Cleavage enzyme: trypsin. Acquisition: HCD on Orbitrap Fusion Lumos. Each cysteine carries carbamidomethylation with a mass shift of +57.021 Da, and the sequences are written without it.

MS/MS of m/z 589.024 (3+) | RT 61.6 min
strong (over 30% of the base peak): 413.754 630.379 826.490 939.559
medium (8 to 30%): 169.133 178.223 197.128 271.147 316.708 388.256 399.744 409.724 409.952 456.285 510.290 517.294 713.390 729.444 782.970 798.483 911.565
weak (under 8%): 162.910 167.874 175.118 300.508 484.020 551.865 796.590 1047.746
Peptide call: ISNIRELLPVLEAVAK
Reliability: confident
Modifications: none; Formula: C80H141N21O23; Matched intensity: 52%; Backbone bonds with an ion: 7 of 15; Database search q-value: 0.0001
Explained peaks: 939.559 b8 | 413.754 y8++ | 630.379 y6 | 713.390 b6 | 510.290 b9-NH3++ | 782.970 y14++ | 517.294 y5 | 197.128 int PV | 911.565 a8 | 169.133 int PV-CO | 729.444 y7 | 388.256 y4